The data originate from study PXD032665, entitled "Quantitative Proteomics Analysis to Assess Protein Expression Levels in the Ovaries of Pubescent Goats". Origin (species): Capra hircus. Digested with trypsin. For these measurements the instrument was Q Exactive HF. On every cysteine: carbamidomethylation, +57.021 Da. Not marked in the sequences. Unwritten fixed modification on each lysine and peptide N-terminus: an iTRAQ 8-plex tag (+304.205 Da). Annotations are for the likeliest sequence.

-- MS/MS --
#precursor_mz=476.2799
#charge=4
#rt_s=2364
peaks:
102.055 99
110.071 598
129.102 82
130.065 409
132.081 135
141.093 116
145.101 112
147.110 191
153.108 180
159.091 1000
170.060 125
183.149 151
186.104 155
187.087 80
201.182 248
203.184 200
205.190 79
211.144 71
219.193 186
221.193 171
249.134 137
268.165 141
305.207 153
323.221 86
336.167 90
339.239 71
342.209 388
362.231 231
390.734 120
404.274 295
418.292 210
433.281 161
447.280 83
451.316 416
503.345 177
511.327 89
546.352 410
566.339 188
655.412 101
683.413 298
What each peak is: {"imm. W": 159.091, "imm. H": 110.071, "y1": 451.316, "b2": 546.352, "b3^2": 342.209, "b3": 683.413, "b1": 418.292, "y2": 566.339, "internal-PL-CO": 183.149, "internal-PLG": 268.165, "b4^2": 390.734, "a3": 655.412, "b5^2": 447.280, "internal-PL": 211.144}
Putative peptide: LQHPLGVTWDK - 99%
PTMs: only the fixed ones
Calculated monoisotopic mass: 1901.0984 Da
Mass error: -4.2 ppm
Matched intensity: 51%
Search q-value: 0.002